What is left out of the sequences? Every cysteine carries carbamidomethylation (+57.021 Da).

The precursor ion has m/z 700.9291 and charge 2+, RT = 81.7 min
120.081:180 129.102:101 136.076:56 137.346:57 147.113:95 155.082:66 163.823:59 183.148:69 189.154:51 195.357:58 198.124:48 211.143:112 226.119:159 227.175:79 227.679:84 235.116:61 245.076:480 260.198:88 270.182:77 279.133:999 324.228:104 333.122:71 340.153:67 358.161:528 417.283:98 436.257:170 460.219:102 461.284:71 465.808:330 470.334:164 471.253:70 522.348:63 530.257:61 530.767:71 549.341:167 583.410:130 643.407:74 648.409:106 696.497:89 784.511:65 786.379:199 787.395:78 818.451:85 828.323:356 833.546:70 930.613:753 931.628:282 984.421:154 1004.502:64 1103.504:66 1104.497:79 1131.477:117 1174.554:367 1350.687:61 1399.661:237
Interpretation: DELLPHILPLLK
ID confidence: near certain, 99%
PTMs: none | Chemical formula: C67H113N15O17 | Matched intensity: 40% | Backbone bonds with an ion: 10 of 11 | Species: Homo sapiens
Peak identities: y1-H2O = 129.102, y1 = 147.113, b2 = 245.076, y2 = 260.198, int. LLP = 324.228, b3-H2O = 340.153, b3 = 358.161, y7++ = 417.283, int. LLPH = 461.284, y8++ = 465.808, y4 = 470.334, b4 = 471.253, y9++ = 522.348, y5 = 583.410, y11++ = 643.407, y6 = 696.497, b7 = 818.451, y7 = 833.546, y8 = 930.613

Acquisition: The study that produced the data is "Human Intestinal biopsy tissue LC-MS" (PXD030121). The sample analysed here came from Homo sapiens. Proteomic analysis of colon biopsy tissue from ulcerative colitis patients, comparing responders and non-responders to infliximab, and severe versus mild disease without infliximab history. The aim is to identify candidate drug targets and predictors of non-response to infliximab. The sample: material: colon biopsy tissue; clinical group: severe ulcerative colitis; treatment: none (no infliximab history). Digestion protease: trypsin. Note that the data were acquired on Orbitrap Exploris 480 with HCD fragmentation.